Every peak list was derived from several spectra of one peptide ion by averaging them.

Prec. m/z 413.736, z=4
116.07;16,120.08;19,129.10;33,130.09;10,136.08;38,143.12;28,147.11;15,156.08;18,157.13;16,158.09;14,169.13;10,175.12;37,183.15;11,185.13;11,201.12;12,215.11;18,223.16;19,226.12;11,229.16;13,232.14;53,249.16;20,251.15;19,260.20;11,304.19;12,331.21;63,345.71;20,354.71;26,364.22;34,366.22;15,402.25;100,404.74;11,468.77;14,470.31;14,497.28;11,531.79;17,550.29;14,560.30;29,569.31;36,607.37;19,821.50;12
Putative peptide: TRLVHTLN[Deamidated]GSGLAVGR
Match probability: 99%
Next best: none found
Mods: deamidation on N8
Share of listed intensity explained: 58%
From protein: Serine--tRNA ligase (serS, P0A8L1)
Residues: 382-397
Organism: Escherichia coli
Order taken from the database: T1-V4, S10-G11
Peak labels:
mz,ion
157.13,LA-CO internal
158.09,y1-NH3+
175.12,y1+
185.13,LA internal
215.11,y2-NH3+
232.14,y2+
304.19,b5++
331.21,y3+
345.71,b6-H2O++
354.71,b6++
402.25,y4+
468.77,b8++
470.31,b4+
497.28,b9++
531.79,b10-H2O++
560.30,b11-H2O++
569.31,b11++
607.37,b5+
821.50,b7+

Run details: The sample was sourced from Escherichia coli. Fragmented using HCD.